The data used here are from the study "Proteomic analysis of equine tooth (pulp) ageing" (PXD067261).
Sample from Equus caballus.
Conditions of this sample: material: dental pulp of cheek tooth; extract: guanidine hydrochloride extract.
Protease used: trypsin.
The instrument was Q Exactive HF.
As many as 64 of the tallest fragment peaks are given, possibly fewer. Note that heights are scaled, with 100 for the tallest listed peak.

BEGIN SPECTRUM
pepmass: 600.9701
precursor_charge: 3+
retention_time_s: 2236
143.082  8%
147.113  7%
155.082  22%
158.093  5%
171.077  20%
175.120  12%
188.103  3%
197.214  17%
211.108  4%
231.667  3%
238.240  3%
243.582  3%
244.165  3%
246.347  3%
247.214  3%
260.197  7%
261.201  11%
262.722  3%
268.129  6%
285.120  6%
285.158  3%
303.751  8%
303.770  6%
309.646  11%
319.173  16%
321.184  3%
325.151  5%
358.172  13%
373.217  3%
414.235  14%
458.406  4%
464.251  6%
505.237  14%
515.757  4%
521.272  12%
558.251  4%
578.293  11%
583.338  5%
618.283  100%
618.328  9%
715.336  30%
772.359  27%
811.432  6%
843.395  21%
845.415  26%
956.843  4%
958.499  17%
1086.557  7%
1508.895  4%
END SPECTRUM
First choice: GPP(+15.99)GPVGPP(+15.99)GLAGPP(+15.99)GESGR (65%)
Marked peaks: 175.120 is y1; 319.173 is y3; 505.237 is y5; 618.283 is y6; 309.646 is y6^2; 715.336 is y7; 358.172 is y7^2; 772.359 is y8; 843.395 is y9; 155.082 is b2; 268.129 is b3; 325.151 is b4; 521.272 is b6; 578.293 is b7; 845.415 is b10; 958.499 is b11; 1086.557 is b13; 158.093 is y1-NH3; 143.082 is int. P(+15.99)G-CO; 171.077 is int. P(+15.99)G; 211.108 is int. PP(+15.99); 464.251 is int. PP(+15.99)GPV